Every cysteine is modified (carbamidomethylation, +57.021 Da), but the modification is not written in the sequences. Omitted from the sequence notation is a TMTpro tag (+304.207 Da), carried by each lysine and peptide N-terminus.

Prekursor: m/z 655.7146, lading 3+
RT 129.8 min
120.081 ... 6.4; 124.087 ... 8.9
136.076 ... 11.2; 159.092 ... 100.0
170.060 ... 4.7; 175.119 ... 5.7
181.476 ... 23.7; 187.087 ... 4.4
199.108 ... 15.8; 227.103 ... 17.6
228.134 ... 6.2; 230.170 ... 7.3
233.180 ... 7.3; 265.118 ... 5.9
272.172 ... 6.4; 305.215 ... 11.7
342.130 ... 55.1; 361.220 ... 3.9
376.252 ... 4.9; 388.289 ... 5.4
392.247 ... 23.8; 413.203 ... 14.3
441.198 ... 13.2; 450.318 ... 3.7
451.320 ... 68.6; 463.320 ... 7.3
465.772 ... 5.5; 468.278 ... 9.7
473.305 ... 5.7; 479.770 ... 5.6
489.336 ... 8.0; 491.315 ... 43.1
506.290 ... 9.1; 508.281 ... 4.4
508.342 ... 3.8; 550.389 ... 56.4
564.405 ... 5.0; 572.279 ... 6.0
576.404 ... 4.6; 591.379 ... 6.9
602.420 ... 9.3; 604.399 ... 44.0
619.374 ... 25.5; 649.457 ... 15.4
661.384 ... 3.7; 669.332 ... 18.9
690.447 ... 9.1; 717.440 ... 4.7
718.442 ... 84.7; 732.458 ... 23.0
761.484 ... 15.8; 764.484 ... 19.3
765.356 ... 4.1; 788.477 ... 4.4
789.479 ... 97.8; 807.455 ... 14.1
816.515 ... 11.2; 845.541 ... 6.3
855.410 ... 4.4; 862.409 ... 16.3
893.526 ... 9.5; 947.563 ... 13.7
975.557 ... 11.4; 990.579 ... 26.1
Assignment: SVLNAWPEDVVK
Reliability: firm
Also possible: none found
Modified residues: only the fixed ones | Elemental formula: C78[13C]14H147N17[15N]4O25 | Calculated mass: 1964.1228 Da | Intensity explained: 70% | Protein's organism: Mus musculus | Observed mass: 1964.122 Da
Peak labels:
  451.320 y1
  550.389 y2
  649.457 y3
  764.484 y4
  893.526 y5
  990.579 y6
  392.247 b1
  491.315 b2
  604.399 b3
  718.442 b4
  789.479 b5
  975.557 b6
  473.305 b2-H2O
  463.320 a2
  576.404 a3
  690.447 a4
  761.484 a5
  947.563 a6
  199.108 int(PE-CO)
  227.103 int(PE)
  228.134 int(LN)
  342.130 int(PED)
  441.198 int(PEDV)
  159.092 imm. W
  305.215 tag ion

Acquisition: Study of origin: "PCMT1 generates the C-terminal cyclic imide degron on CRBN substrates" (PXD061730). The study's record names Homo sapiens and Mus musculus. The protease here was trypsin. Instrument: Orbitrap Eclipse, HCD.